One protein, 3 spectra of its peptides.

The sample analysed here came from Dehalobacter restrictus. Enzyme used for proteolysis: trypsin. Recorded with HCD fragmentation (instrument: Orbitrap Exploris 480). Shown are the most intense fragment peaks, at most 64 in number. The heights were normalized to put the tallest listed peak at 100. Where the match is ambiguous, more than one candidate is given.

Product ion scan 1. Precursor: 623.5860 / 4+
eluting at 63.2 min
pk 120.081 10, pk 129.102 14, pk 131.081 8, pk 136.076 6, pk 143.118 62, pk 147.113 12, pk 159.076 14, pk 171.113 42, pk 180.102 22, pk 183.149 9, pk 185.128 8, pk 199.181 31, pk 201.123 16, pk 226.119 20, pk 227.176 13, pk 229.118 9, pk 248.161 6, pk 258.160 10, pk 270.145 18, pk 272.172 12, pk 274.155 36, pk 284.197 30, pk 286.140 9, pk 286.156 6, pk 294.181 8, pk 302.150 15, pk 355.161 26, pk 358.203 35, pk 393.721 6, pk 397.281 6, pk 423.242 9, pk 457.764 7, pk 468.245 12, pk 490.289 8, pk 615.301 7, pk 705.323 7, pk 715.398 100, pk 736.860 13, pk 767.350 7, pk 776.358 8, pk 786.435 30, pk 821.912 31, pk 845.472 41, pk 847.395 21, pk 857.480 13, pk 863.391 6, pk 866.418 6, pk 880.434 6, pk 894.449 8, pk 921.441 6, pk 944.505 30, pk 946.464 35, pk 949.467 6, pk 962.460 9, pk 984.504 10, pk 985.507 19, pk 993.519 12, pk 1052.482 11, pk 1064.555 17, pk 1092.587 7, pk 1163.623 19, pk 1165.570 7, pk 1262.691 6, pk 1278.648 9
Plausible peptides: {"AVLLMAGDHGVVVEGVSAAPQEITK": "99%"}
Assigned peaks: y1 at 147.113 | y2 at 248.161 | y4 at 490.289 | y6 at 715.398 | y6^2 at 358.203 | y7 at 786.435 | y7^2 at 393.721 | y8 at 857.480 | y9 at 944.505 | b2 at 171.113 | b3 at 284.197 | b4 at 397.281 | b11 at 1064.555 | b12 at 1163.623 | b13 at 1262.691 | y1-18 at 129.102 | a2 at 143.118 | int(VEG) at 286.140 | int(PQE) at 355.161 | int(PQEI) at 468.245

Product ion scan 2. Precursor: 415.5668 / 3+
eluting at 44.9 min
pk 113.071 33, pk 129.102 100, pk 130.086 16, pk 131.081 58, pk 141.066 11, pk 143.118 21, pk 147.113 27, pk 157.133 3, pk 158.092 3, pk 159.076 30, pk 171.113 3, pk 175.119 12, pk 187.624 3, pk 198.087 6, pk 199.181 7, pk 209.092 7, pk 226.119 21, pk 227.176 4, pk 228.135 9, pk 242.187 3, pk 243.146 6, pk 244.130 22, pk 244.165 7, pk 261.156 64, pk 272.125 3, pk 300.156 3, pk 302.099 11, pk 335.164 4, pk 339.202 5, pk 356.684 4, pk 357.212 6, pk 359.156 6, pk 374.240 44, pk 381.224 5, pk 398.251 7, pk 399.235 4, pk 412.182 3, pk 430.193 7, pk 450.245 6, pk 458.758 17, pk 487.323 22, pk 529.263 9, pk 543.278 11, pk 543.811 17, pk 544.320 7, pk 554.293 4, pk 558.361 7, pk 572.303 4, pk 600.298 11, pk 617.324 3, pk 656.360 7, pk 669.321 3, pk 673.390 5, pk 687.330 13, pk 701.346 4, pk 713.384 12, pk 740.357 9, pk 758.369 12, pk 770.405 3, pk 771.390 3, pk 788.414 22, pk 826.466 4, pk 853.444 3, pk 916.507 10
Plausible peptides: {"GTGLKDDALINK": "99%"}
Assigned peaks: y1 at 147.113 | y2 at 261.156 | y2^2 at 131.081 | y3 at 374.240 | y3^2 at 187.624 | y4 at 487.323 | y4^2 at 244.165 | y5 at 558.361 | y6 at 673.390 | y7 at 788.414 | y8 at 916.507 | y8^2 at 458.758 | y10^2 at 543.811 | b2 at 159.076 | b6 at 572.303 | b7 at 687.330 | b8 at 758.369 | y1-18 at 129.102 | y1-17 at 130.086 | y2-18 at 243.146 | y2-17 at 244.130 | y3-17 at 357.212 | y6-17 at 656.360 | y7-18 at 770.405 | y7-17 at 771.390 | y8-17^2 at 450.245 | b2-18 at 141.066 | b3-18 at 198.087 | b6-18 at 554.293 | b7-18 at 669.321 | b7-18^2 at 335.164 | b8-18 at 740.357 | b9-18 at 853.444 | int(GL-28) at 143.118 | int(GL) at 171.113 | int(LI-28) at 199.181 | int(LI) at 227.176 | int(IN) at 228.135 | int(LK) at 242.187 | int(DAL) at 300.156 | int(DDA) at 302.099 | int(KDD) at 359.156 | int(KDDA) at 430.193

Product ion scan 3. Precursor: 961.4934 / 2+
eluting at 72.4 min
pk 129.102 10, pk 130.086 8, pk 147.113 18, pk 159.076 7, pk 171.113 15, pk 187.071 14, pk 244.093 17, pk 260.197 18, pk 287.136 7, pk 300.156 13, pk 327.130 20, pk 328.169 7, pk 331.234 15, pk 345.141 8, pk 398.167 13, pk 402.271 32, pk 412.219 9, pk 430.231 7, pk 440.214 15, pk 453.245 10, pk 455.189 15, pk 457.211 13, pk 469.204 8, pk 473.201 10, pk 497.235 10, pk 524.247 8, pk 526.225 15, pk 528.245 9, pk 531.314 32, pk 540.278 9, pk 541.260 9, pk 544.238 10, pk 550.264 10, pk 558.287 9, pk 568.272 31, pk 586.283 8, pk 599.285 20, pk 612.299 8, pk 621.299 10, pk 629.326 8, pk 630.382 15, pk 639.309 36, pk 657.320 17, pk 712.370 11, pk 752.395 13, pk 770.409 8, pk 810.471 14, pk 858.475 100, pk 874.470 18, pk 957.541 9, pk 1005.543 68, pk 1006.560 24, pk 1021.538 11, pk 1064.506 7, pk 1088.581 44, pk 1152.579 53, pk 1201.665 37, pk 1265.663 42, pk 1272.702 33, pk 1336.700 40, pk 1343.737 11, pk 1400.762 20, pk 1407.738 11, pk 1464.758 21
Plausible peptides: {"LGEGTGAALM(ox)FPMVEAALK": "98%"}
Assigned peaks: y1 at 147.113 | y2 at 260.197 | y3 at 331.234 | y4 at 402.271 | y5 at 531.314 | y6 at 630.382 | y8 at 858.475 | y9 at 1005.543 | y10 at 1152.579 | y11 at 1265.663 | y12 at 1336.700 | y13 at 1407.738 | y14 at 1464.758 | b2 at 171.113 | b3 at 300.156 | b7 at 586.283 | b8 at 657.320 | b9 at 770.409 | b11 at 1064.506 | y1-18 at 129.102 | y1-17 at 130.086 | y10-64 at 1088.581 | y11-64 at 1201.665 | y12-64 at 1272.702 | y13-64 at 1343.737 | y14-64 at 1400.762 | b5-18 at 440.214 | b6-18 at 497.235 | b7-18 at 568.272 | b8-18 at 639.309 | b9-18 at 752.395 | a7 at 558.287 | a8 at 629.326 | int(GT) at 159.076 | int(GE) at 187.071 | int(GEG) at 244.093 | int(GTGA) at 287.136 | int(PMV) at 328.169 | int(GEGT) at 345.141 | int(PMVE) at 457.211 | int(PMVEA) at 528.245 | int(PMVEAA) at 599.285

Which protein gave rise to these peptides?
Nicotinate-nucleotide--dimethylbenzimidazole phosphoribosyltransferase (cobT, A0A857DIK5).

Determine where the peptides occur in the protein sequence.
AVLLMAGDHGVVVEGVSAAPQEITK (82-106), GTGLKDDALINK (223-234), LGEGTGAALMFPMVEAALK (336-354).

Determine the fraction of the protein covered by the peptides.
56/372 residues (15%).